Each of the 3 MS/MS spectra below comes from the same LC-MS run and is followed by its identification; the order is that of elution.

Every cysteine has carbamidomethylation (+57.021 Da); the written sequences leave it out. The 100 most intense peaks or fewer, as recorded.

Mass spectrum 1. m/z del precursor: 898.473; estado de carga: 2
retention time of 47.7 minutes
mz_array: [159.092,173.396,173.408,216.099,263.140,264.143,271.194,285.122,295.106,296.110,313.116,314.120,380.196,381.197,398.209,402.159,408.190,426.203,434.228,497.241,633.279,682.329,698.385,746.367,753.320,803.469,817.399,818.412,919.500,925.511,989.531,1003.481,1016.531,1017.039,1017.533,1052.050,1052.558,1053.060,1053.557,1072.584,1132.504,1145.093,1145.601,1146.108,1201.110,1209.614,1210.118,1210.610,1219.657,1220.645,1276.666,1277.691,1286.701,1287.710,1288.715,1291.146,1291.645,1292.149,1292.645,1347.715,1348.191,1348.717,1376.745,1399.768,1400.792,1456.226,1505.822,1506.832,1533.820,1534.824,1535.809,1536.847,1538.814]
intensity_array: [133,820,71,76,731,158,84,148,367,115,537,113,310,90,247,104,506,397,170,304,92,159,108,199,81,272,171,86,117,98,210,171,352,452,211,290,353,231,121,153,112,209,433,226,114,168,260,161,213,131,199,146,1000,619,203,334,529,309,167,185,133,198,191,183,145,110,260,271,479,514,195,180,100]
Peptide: LIDRAEINFFGVSAPF, 0.90
Modifications: none | Molecular formula: C85H126N20O23 | Protein's organism: Ferrimicrobium acidiphilum | Specificity: one end was not made by the enzyme | Order not fixed by the main ion series: L1-E6, I7-N8, V12-A14, P15-F16
Assignments: y2 (263.140), y2 isotope (264.143), b6 (698.385), b8 (925.511), b9 (1072.584), y11-18 (1209.614), y11-18 isotope (1210.610), b10 (1219.657), b11 (1276.666), a14 (1505.822), a14 isotope (1506.832), b14 (1533.820), b14 isotope (1534.824)

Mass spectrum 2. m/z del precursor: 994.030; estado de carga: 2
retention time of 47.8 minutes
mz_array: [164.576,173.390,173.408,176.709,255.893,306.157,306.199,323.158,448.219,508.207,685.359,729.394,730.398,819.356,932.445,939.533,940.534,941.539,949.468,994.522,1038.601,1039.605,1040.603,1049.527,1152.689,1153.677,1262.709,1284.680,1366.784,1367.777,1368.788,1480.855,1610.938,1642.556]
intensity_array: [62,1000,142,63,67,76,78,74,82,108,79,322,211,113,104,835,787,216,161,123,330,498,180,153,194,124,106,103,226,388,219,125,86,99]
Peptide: TYNELSQLVPLPLAWDK, 0.90
Modifications: none | Molecular formula: C93H143N21O27 | Protein's organism: Ferrimicrobium acidiphilum | Specificity: one end was not made by the enzyme | Order not fixed by the main ion series: T1-E4, S6-L8, P10-L11, P12-A14, W15-K17
Assignments: y3 (448.219), b4 (508.207), y6 (729.394), y6 isotope (730.398), b7-17 (819.356), b8-17 (932.445), y8 (939.533), y8 isotope (940.534), y8 2nd isotope (941.539), b8 (949.468), y9 (1038.601), y11-17 (1262.709), y12 (1366.784)

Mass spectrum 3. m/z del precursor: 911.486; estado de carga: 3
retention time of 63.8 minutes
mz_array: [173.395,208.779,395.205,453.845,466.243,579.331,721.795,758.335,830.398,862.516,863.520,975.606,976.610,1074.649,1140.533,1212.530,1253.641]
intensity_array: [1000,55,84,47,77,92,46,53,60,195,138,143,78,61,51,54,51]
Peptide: VSLPELDEEQLEEFVIGLLLAGYR, 0.90
Modifications: none | Molecular formula: C125H198N28O40 | Protein's organism: Ferrimicrobium acidiphilum | Specificity: one end was not made by the enzyme | Order not fixed by the main ion series: V1-Q10, E12-F14, G17-L19, G22-R24
Assignments: y3 (395.205), y4 (466.243), y5 (579.331), y8 (862.516), y8 isotope (863.520), y9 (975.606), y9 isotope (976.610), y10 (1074.649), b10 (1140.533), b11 (1253.641)

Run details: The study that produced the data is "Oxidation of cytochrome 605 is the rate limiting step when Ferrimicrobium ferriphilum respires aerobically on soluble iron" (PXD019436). Derived from Ferrimicrobium acidiphilum DSM 19497. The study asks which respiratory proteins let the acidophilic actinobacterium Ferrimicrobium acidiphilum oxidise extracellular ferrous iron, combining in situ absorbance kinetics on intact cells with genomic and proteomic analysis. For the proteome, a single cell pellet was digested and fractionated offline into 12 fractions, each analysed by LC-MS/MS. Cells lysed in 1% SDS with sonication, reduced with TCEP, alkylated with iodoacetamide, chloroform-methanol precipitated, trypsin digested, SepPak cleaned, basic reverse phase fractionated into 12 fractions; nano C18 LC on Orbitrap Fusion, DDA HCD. Sample details: run type: fraction series; strain: DSM 19497; material: cells; fraction: basic reverse phase fraction 04. Proteolysis was carried out with trypsin. Acquired on Orbitrap Fusion with HCD.